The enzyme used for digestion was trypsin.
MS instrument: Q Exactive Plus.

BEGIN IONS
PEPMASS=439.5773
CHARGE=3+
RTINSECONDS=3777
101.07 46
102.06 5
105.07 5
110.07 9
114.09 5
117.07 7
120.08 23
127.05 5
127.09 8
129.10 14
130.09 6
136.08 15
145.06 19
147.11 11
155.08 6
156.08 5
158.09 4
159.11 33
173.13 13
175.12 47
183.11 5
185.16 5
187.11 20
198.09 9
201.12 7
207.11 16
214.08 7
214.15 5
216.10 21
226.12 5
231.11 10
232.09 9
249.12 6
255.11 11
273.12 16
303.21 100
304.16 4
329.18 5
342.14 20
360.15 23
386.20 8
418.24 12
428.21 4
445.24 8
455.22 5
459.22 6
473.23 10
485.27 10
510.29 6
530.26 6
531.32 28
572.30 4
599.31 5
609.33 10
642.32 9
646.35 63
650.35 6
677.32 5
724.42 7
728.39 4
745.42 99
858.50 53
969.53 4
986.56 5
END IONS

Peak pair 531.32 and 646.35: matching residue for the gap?
The interval measures 115.03 and matches aspartate (D), residue mass 115.03.

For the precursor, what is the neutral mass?
Evaluating 3 × (m/z − 1.00728) gives 1315.710 Da.

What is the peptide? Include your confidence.
VSGSQIVDIDKR
How sure: secure, 99%

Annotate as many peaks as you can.
- 303.21: y2
- 745.42: y6
- 646.35: y5
- 858.50: y7
- 175.12: y1
- 101.07: immonium Q
- 159.11: a2
- 531.32: y4
- 360.15: int. SGSQ
- 216.10: int. SQ
- 187.11: b2
- 145.06: int. SG
- 273.12: int. GSQ
- 418.24: y3
- 255.11: int. GSQ-H2O
- 609.33: y11 2+
- 485.27: y8-NH3 2+
- 232.09: int. SGS
- 198.09: int. SQ-H2O
- 386.20: int. GSQI
- 117.07: int. SG-CO
- 214.08: int. SGS-H2O
- 459.22: b5
- 226.12: b3-H2O
- 127.05: int. SG-H2O
- 329.18: int. SQI
- 986.56: y8
- 572.30: b6
- 969.53: y8-NH3
- 158.09: y1-NH3
- 728.39: y6-NH3

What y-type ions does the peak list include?
y1, y2, y3, y4, y5, y6, y7, y8 and y11.

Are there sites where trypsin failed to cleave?
1, located after K11.